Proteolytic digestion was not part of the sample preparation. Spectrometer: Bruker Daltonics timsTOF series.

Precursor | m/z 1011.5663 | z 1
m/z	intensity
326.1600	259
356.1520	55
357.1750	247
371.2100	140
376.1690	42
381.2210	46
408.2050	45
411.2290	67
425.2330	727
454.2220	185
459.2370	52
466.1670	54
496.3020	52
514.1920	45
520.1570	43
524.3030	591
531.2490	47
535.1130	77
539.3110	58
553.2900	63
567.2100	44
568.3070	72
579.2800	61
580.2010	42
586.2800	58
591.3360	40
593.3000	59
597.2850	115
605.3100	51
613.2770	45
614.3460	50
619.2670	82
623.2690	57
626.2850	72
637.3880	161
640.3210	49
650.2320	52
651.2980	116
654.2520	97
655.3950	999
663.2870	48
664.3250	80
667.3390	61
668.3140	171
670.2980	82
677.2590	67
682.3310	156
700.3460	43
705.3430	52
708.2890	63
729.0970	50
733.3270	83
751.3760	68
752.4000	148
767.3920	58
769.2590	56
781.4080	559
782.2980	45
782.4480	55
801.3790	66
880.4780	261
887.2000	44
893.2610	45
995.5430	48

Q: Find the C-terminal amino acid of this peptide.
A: Leucine or isoleucine, i.e. L/I.

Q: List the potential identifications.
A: NEIPVEVVL, probability 99%

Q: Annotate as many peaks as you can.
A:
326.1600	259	unassigned
356.1520	55	unassigned
357.1750	247	b3
371.2100	140	unassigned
376.1690	42	unassigned
381.2210	46	unassigned
408.2050	45	unassigned
411.2290	67	unassigned
425.2330	727	internal-PVEV
454.2220	185	b4
459.2370	52	unassigned
466.1670	54	unassigned
496.3020	52	unassigned
514.1920	45	unassigned
520.1570	43	unassigned
524.3030	591	internal-PVEVV
531.2490	47	unassigned
535.1130	77	unassigned
539.3110	58	unassigned
553.2900	63	b5
567.2100	44	unassigned
568.3070	72	unassigned
579.2800	61	unassigned
580.2010	42	unassigned
586.2800	58	unassigned
591.3360	40	unassigned
593.3000	59	unassigned
597.2850	115	unassigned
605.3100	51	unassigned
613.2770	45	unassigned
614.3460	50	unassigned
619.2670	82	unassigned
623.2690	57	unassigned
626.2850	72	unassigned
637.3880	161	y6-H2O
640.3210	49	unassigned
650.2320	52	unassigned
651.2980	116	unassigned
654.2520	97	unassigned
655.3950	999	y6
663.2870	48	unassigned
664.3250	80	b6-H2O
667.3390	61	unassigned
668.3140	171	unassigned
670.2980	82	unassigned
677.2590	67	unassigned
682.3310	156	b6
700.3460	43	unassigned
705.3430	52	unassigned
708.2890	63	unassigned
729.0970	50	unassigned
733.3270	83	unassigned
751.3760	68	unassigned
752.4000	148	unassigned
767.3920	58	unassigned
769.2590	56	unassigned
781.4080	559	b7
782.2980	45	unassigned
782.4480	55	unassigned
801.3790	66	unassigned
880.4780	261	b8
887.2000	44	unassigned
893.2610	45	unassigned
995.5430	48	unassigned

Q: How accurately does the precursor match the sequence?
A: The m/z calculates to 1011.5721, so the error is -5.7 ppm.

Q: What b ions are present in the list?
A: b3, b4, b5, b6, b7 and b8.

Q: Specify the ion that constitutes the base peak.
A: The ion observed at m/z 655.3950 is y6. It represents the last 6 residues (PVEVVL), charge 1+.

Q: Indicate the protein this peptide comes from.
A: GMP synthase [glutamine-hydrolyzing] (GMPS, P49915), residues 655 to 663.